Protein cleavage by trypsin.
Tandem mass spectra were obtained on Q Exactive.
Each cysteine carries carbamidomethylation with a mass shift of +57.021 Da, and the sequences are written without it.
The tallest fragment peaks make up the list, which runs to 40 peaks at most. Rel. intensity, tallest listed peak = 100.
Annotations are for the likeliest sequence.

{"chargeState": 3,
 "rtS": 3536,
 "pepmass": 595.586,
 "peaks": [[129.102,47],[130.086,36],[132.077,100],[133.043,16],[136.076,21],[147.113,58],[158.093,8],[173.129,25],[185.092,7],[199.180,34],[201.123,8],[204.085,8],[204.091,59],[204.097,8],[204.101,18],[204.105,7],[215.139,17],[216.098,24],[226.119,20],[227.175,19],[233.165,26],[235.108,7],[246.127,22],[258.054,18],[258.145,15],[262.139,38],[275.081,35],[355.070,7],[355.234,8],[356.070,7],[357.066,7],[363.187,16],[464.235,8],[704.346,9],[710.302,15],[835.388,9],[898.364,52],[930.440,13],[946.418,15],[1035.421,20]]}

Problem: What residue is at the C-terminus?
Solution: Lysine [K].

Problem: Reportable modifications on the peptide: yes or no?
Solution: No, nothing to report.

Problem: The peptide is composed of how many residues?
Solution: Its length is 15 residues.

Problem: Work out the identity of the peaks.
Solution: 147.11: y1 +K | 262.14: y2 +D | 363.19: y3 +T | 464.24: y4 +T | 710.30: y6 +DM | 898.36: y8 +GM | 1035.42: y9 +H | 275.08: b2 +NC | 129.10: y1-H2O | 130.09: y1-NH3 | 258.05: b2-NH3 | 133.04: immonium C(cam)

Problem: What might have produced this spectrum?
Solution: {"NCLTNFHGMDMTTDK": "secure, 99%"}

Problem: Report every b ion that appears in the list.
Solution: b2.

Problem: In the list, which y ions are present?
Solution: y1, y2, y3, y4, y6, y8 and y9.